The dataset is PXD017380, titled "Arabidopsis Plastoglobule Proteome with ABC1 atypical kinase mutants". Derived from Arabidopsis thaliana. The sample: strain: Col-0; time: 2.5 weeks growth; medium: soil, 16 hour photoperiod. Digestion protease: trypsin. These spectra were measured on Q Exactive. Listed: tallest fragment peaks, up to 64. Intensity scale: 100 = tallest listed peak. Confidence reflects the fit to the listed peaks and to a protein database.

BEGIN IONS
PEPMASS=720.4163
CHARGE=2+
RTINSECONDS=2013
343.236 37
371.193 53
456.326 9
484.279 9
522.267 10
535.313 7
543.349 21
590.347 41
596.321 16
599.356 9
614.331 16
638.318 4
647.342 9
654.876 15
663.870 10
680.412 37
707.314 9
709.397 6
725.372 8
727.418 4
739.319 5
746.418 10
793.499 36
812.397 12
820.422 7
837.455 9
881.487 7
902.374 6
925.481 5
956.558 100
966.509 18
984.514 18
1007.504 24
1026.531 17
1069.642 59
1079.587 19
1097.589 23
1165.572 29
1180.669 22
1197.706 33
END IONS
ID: IEQIYLHSLPVK (65%); or LEQIYLHSLPVK (35%)
Neutral mass: 1438.818 Da
Fragment matches for the leading candidate: 343.24: y(3) | 371.19: b(3) | 456.33: y(4) | 484.28: b(4) | 543.35: y(5) | 590.35: y(10)-18^2 | 599.36: y(10)^2 | 647.34: b(5) | 654.88: y(11)-18^2 | 663.87: y(11)^2 | 680.41: y(6) | 793.50: y(7) | 956.56: y(8) | 966.51: b(8)-18 | 984.51: b(8) | 1069.64: y(9) | 1079.59: b(9)-18 | 1097.59: b(9) | 1180.67: y(10)-17 | 1197.71: y(10)
Probably co-isolated: AGAGSATLSMAYAAAK/2 at m/z 720.86, with 725.37: y(7) | 812.40: y(8) | 925.48: y(9) | 1026.53: y(10)